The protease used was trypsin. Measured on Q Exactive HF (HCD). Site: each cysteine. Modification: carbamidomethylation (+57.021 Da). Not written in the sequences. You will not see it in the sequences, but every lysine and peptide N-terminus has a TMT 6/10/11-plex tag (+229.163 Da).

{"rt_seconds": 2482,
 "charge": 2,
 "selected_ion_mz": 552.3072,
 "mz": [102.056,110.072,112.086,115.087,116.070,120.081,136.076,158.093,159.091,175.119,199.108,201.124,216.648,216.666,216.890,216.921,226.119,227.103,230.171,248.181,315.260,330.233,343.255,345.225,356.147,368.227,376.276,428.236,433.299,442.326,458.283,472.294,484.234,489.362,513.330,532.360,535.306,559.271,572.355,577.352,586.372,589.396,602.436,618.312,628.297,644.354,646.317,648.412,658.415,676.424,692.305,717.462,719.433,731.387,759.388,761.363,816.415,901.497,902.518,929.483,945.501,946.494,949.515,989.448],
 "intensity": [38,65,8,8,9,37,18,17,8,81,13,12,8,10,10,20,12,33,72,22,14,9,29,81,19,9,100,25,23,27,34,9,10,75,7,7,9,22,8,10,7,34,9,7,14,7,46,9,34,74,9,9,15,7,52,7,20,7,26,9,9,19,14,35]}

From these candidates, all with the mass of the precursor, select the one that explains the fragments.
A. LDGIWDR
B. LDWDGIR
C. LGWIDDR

Best fit: B
Matched b and y ions: 5 for A, 8 for B and 4 for C.

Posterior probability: 99%
Marked peaks: imm R-NH3 = 112.086, y1-NH3 = 158.093, imm W = 159.091, y1 = 175.119, tag ion = 230.171, a1 = 315.260, b1 = 343.255, y3 = 345.225, b2 = 458.283, b3 = 644.354, b4 = 759.388, y6 = 761.363, b5 = 816.415